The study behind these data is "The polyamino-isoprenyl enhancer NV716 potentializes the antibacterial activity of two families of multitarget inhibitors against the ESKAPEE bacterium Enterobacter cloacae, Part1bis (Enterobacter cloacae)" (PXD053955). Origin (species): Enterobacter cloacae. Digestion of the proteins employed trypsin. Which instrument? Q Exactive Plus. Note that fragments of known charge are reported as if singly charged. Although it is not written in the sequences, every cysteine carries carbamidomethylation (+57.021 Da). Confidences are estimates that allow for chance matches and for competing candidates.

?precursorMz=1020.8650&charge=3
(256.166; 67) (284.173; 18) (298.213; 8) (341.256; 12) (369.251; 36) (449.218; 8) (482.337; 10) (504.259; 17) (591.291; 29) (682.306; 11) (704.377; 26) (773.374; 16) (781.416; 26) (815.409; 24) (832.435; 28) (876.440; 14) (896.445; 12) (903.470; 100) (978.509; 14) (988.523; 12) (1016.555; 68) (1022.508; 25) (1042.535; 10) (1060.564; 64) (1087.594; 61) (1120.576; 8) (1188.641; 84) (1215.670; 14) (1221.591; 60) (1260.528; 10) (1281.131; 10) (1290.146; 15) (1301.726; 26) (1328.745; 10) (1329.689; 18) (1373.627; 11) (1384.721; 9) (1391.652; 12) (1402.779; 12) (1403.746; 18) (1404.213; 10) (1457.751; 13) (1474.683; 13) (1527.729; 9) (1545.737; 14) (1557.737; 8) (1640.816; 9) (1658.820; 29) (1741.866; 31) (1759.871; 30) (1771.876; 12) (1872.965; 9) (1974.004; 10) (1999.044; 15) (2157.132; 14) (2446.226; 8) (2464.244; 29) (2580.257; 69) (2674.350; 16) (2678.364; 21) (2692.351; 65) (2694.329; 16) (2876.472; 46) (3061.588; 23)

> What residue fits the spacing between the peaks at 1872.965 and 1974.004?
Gap: 101.039 | Match: threonine (T) | Residue mass: 101.048

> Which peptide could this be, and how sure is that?
ALALLDCFRPGDESLTLTALAQLSGYHK
Posterior probability: 99%

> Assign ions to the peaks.
903.470: y8 | 1188.641: y11 | 1016.555: y9 | 256.166: b3 | 2692.351: y24 | 1060.564: b9 | 1087.594: y10 | 2876.472: y26 | 369.251: b4 | 1741.866: b16-H2O | 1759.871: b16 | 591.291: y5 | 2464.244: y22 | 1658.820: b15 | 832.435: y7 | 1301.726: y12 | 704.377: y6 | 815.409: y7-NH3 | 284.173: y2 | 504.259: y4 | 773.374: b14^2 | 2674.350: y24-H2O | 1290.146: y23^2 | 978.509: b18-H2O^2 | 2157.132: y20 | 1545.737: b14 | 1457.751: b27^2 | 341.256: a4 | 1402.779: y13 | 1974.004: b18 | 1281.131: y23-H2O^2 | 482.337: b5 | 1527.729: b14-H2O | 1872.965: b17 | 1640.816: b15-H2O | 298.213: int LAL | 2446.226: y22-H2O

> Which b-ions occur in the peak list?
b3, b4, b5, b9, b14, b15, b16, b17, b18 and b27.

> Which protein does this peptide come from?
Acetate operon repressor (iclR_2, A0A0M7GHV5), residues 12 to 39 (shared; other genes: 2).

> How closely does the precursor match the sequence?
The theoretical m/z is 1020.8656, which gives an error of -0.6 ppm.

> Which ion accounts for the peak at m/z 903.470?
The signal at m/z 903.470 corresponds to y8, namely the last 8 residues (AQLSGYHK), charge 1+.